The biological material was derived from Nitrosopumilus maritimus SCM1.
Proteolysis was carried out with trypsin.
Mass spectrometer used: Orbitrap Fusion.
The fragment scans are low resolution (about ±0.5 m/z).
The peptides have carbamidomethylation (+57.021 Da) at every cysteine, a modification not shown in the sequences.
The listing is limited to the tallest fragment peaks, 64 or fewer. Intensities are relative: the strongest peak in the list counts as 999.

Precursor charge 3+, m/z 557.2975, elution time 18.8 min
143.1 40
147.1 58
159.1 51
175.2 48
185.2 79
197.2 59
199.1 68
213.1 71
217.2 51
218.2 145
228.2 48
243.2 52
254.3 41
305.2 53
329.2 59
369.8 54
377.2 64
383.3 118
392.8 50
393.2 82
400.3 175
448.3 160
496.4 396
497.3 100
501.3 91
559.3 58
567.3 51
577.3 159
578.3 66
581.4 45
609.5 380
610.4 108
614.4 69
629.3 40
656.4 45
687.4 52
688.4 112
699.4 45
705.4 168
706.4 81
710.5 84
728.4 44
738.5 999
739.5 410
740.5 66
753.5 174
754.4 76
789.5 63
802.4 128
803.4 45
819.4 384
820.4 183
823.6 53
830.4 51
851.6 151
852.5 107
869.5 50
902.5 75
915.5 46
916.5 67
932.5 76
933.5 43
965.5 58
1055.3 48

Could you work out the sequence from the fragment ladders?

A neutral mass of 1668.871 Da follows from the precursor at m/z 557.2975 with charge 3+.

y series, C-terminal residue first, counted from water plus a proton (19.018):
y1 147.1: +128.1 = K/Q
y2 218.2: +71.1 = A
y4 448.3: +230.1 = possibly D + D, or E + T, or M + V (order not shown)
y5 577.3: +129.0 = E
y6 705.4: +128.1 = K/Q
y7 819.4: +114.0 = N
y8 932.5: +113.1 = L/I
From the end of the y ladder to the whole peptide (MH+): 737.4 = a gap, not read here

b series, read from the N-terminus, starting from a proton (1.007):
b2 254.3: +253.3 = possibly P + R (order not shown)
b3 383.3: +129.0 = E
b4 496.4: +113.1 = L/I
b5 609.5: +113.1 = L/I
b6 738.5: +129.0 = E
b7 851.6: +113.1 = L/I
b8 965.5: +113.9 = N

The steps fix (253.3 Da)ELLELN(K/Q)E(230.1 Da)A(K/Q), where a mass stands for residues that they leave open. Leu and Ile weigh the same, so both are written L.

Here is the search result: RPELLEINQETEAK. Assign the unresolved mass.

RP accounts for the 253.3 gap (calc. 253.154).
TE accounts for the 230.1 gap (calc. 230.090).
Peptide mass: 1668.868 Da (calculated).

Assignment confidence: firm
Matched peaks: y1 = 147.1; y2 = 218.2; b2 = 254.3; b5 2+ = 305.2; y3-H2O = 329.2; b6 2+ = 369.8; b3 = 383.3; y4 = 448.3; b4 = 496.4; b4 M+1 = 497.3; y5-H2O = 559.3; y5 = 577.3; y5 M+1 = 578.3; a5 = 581.4; b5 = 609.5; b5 M+1 = 610.4; y6-H2O = 687.4; y6-NH3 = 688.4; y6 = 705.4; y6 M+1 = 706.4; a6 = 710.5; b6 = 738.5; b6 M+1 = 739.5; b13-H2O 2+ = 753.5; y7-NH3 = 802.4; y7-NH3 M+1 = 803.4; y7 = 819.4; y7 M+1 = 820.4; b7 = 851.6; y8-NH3 = 915.5; y8 = 932.5; y8 M+1 = 933.5; b8 = 965.5